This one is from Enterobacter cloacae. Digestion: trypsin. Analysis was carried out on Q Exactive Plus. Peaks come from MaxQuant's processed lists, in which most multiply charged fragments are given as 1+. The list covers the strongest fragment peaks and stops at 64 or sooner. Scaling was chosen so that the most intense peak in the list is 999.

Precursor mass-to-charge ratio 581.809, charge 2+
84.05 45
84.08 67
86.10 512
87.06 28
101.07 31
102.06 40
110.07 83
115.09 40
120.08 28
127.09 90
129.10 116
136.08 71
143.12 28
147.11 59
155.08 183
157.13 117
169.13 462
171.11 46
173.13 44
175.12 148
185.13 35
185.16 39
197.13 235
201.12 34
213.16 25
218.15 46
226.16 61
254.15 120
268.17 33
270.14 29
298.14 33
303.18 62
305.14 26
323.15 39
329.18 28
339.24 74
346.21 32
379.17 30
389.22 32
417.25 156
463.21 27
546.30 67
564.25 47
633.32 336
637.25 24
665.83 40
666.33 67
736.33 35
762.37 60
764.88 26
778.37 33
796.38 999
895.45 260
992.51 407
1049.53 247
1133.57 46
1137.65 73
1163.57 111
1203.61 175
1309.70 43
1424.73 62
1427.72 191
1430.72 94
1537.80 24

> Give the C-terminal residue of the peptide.
K (lysine).

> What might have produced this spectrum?
IGPVYSEAQAK, high

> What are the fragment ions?
y1 +K = 147.11; y2 +A = 218.15; y3 +Q = 346.21; y4 +A = 417.25; y6 +SE = 633.32; y7 +Y = 796.38; y8 +V = 895.45; y9 +P = 992.51; y10 +G = 1049.53; b2 +IG = 171.11; b3 +P = 268.17; y1-H2O = 129.10; y2-NH3 = 201.12; y3-NH3 = 329.18; y7-H2O = 778.37; a2 = 143.12; int GP-CO = 127.09; int GP = 155.08; int PV-CO = 169.13; int PV = 197.13; int GPV = 254.15; imm(E-H2O) = 84.05; imm(K-NH3) = 84.08; imm(L/I) = 86.10; imm(Q) = 101.07; imm(E) = 102.06; imm(Y) = 136.08

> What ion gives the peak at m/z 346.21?
Peak at m/z 346.21, assigned y3: the last 3 residues (QAK), charge 1+.

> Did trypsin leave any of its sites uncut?
The peptide contains none.

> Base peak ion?
The m/z 796.38 peak is y7, meaning the last 7 residues (YSEAQAK), charge 1+.

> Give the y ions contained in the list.
y1, y2, y3, y4, y6, y7, y8, y9 and y10.